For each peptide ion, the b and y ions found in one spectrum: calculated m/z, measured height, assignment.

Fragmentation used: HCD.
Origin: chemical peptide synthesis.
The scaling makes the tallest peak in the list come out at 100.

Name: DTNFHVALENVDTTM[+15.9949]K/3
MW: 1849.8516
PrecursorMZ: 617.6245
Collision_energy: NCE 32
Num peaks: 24
147.113 15 y1
217.082 20 b2
294.148 24 y2
331.125 3 b3
357.664 2 b6²⁺
393.182 4 b7²⁺
395.196 23 y3
478.193 2 b4
496.244 40 y4
514.246 2 b9²⁺
569.276 9 y10²⁺
571.267 3 b10²⁺
611.271 100 y5
615.252 37 b5
687.340 2 y12²⁺
710.339 28 y6
714.321 52 b6
785.358 83 b7
824.382 31 y7
898.442 44 b8
953.424 11 y8
1027.484 42 b9
1137.546 3 y10
1141.527 35 b10

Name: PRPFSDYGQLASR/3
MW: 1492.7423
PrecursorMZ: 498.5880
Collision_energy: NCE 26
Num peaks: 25
175.119 7 y1
223.640 9 y4²⁺
254.161 19 b2
262.151 19 y2
287.669 6 y5²⁺
293.161 2 b5²⁺
316.180 3 y6²⁺
333.188 84 y3
350.674 43 b6²⁺
397.711 8 y7²⁺
432.206 22 b7²⁺
446.272 100 y4
460.717 27 b8²⁺
524.746 45 b9²⁺
574.331 36 y5
581.288 11 b10²⁺
585.314 6 b5
620.801 5 y11²⁺
631.352 74 y6
700.341 94 b6
794.416 11 y7
863.405 30 b7
909.442 2 y8
920.426 28 b8
1048.485 28 b9

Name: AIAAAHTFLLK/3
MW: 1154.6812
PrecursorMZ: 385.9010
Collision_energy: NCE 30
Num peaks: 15
147.113 100 y1
185.128 57 b2
256.166 6 b3
260.197 45 y2
373.281 10 y3
379.732 67 y6²⁺
415.250 49 y7²⁺
450.769 37 y8²⁺
486.287 76 y9²⁺
520.349 17 y4
621.397 58 y5
758.456 34 y6
829.493 33 y7
900.530 10 y8
971.567 5 y9

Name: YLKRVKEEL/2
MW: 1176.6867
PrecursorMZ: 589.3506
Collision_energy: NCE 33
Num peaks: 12
132.102 25 y1
277.155 14 b2
451.277 21 y7²⁺
459.282 21 b7²⁺
507.819 21 y8²⁺
523.803 100 b8²⁺
561.351 14 b4
773.452 14 y6
788.514 46 b6
901.547 82 y7
917.557 25 b7
1014.631 14 y8